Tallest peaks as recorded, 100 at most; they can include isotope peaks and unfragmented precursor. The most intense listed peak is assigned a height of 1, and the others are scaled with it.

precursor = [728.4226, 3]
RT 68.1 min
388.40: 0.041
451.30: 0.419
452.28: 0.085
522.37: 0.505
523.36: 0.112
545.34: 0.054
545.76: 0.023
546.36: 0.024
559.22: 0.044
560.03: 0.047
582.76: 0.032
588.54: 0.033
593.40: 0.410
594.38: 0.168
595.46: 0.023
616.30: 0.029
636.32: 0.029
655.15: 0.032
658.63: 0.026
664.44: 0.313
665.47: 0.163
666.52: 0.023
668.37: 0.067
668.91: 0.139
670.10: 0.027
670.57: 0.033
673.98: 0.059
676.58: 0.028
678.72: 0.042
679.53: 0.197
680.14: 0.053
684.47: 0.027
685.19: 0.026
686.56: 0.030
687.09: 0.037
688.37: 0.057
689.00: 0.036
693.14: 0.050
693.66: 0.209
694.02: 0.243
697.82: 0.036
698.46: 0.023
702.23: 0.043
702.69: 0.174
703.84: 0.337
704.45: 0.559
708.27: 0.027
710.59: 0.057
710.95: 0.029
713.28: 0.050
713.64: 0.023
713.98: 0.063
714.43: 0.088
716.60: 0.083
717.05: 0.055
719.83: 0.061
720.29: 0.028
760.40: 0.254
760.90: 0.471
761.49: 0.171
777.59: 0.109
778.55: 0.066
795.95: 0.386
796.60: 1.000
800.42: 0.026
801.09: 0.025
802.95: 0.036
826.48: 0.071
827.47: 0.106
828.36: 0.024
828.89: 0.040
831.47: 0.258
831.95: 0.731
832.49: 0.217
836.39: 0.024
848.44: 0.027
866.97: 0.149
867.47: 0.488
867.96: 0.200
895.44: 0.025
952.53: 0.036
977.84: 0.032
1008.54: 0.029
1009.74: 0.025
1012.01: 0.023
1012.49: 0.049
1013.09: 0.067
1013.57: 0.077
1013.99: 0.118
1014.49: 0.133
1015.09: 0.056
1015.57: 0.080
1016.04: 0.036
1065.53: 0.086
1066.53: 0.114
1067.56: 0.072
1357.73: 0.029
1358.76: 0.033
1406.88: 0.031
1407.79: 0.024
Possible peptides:
1) [TMTpro]-RTETLEETAALAAAK[TMTpro]: 98%
PTMs: a TMTpro tag on the N-terminus and a TMTpro tag on K15
Formula: C82[13C]14H165N21[15N]4O31
Precursor mass error: +0.2 ppm
Explained intensity: 42%
Bonds covered: 6 of 14
Source protein: Putative oxidoreductase (KY5_2289, A0A291Q748)
Location: 42-56
Neutral mass: 2182.246 Da
Labelled peaks:
451.30,y1+
452.28,y1+ isotope
522.37,y2+
523.36,y2+ isotope
593.40,y3+
594.38,y3+ isotope
664.44,y4+
665.47,y4+ isotope
668.37,b9++
703.84,b10++
760.90,b11++
777.59,y5+
778.55,y5+ isotope
795.95,b12++
831.95,b13++
848.44,y6+
867.47,b14++
1406.88,b10+
1407.79,b10+ isotope

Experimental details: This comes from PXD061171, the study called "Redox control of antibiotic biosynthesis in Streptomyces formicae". The sample analysed here came from Streptomyces formicae. Experimental condition: material: whole-cell biomass; medium: SFM agar; time: 5 days growth. The proteins underwent trypsin digestion. Mass spectrometer: Orbitrap Eclipse. Fragmentation method: CID. Low-resolution MS/MS; allow 0.5 m/z on fragment masses.